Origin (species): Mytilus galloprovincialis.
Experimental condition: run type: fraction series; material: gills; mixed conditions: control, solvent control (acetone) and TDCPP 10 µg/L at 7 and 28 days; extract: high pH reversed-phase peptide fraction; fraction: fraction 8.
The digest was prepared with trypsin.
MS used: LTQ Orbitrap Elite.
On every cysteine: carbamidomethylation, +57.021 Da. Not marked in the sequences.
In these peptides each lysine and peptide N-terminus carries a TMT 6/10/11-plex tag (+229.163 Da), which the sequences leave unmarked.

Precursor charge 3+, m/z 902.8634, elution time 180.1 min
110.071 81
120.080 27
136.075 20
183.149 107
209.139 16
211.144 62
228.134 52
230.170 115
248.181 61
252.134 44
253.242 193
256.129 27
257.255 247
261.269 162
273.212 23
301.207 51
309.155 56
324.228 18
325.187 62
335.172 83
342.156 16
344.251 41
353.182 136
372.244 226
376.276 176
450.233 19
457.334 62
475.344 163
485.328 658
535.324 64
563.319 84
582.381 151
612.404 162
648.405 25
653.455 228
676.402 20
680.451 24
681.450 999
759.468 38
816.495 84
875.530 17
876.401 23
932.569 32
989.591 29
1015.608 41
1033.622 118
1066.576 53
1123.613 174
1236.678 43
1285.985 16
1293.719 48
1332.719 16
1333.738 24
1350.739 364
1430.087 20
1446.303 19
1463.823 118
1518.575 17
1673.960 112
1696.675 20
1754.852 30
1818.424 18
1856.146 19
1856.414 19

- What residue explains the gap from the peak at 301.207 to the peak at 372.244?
  Taking the difference yields 71.037, in agreement with alanine (A), residue mass 71.037.

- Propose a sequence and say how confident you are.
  {"AALPVPPGTPIIGGLGYSGFHVK": 0.99}

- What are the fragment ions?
  376.276 [y1]; 475.344 [y2]; 612.404 [y3]; 759.468 [y4]; 816.495 [y5]; 1066.576 [y7]; 1123.613 [y8]; 1293.719 [y10]; 1350.739 [y11]; 1463.823 [y12]; 1673.960 [y14]; 301.207 [b1]; 372.244 [b2]; 485.328 [b3]; 582.381 [b4]; 681.450 [b5]; 932.569 [b8]; 1033.622 [b9]; 1332.719 [y11-H2O]; 1015.608 [b9-H2O]; 273.212 [a1]; 344.251 [a2]; 457.334 [a3]; 653.455 [a5]; 183.149 [internal-LP-CO]; 211.144 [internal-LP]; 228.134 [internal-IGG]; 252.134 [internal-PPG]; 256.129 [internal-PGT]; 324.228 [internal-PII]; 342.156 [internal-GFH]; 353.182 [internal-PPGT]; 450.233 [internal-PPGTP]; 563.319 [internal-PPGTPI]; 110.071 [Imm-H]; 120.080 [Imm-F]; 136.075 [Imm-Y]; 230.170 [cleaved tag]